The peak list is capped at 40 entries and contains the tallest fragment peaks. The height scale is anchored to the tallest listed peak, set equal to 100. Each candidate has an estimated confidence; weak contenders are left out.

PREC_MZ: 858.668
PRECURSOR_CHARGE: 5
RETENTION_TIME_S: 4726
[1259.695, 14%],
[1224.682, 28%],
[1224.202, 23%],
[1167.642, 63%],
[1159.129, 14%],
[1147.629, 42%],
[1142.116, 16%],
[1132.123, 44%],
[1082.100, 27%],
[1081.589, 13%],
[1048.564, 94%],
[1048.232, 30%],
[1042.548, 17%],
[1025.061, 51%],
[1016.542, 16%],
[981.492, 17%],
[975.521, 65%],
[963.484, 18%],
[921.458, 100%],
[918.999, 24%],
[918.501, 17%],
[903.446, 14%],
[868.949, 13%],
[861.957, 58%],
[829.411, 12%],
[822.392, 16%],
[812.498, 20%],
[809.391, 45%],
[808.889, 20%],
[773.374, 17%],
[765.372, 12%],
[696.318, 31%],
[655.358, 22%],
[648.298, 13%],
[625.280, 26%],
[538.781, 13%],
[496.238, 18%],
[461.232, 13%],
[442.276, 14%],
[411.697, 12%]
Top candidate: LLPC[Carbamidomethyl]GLHTVGVPPTAEEAIATLVNIGQLDRPEDKIEGLPR (0.90)
PTMs: carbamidomethylation on C4
Formula: C189H314N52O59S
Theoretical neutral mass: 4288.2889 Da
Intensity explained: 62%
Measured neutral mass: 4288.304 Da
Stretches of unproven order: L1-G10, P12-E17, G26-D29, R30-D33, K34-E36, G37-R40
Assigned peaks:
- y4, 442.276
- internal-PPTAE, 496.238
- internal-PPTAEE, 625.280
- y11^2, 655.358
- y7, 812.498
- y15^2, 861.957
- y16^2, 918.501
- y16^2 13C, 918.999
- y17^2, 975.521
- y18-NH3^2, 1016.542
- y18^2, 1025.061
- y29^3, 1048.232
- b10, 1048.564
- y19^2, 1081.589
- y19^2 13C, 1082.100
- y20^2, 1132.123
- b11, 1147.629
- y21-NH3^2, 1159.129
- y21^2, 1167.642
- y22^2, 1224.202
- y23^2, 1259.695

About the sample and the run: The sample was prepared from Phaeodactylum tricornutum. Digest: trypsin. The measurements were made on Q Exactive Plus.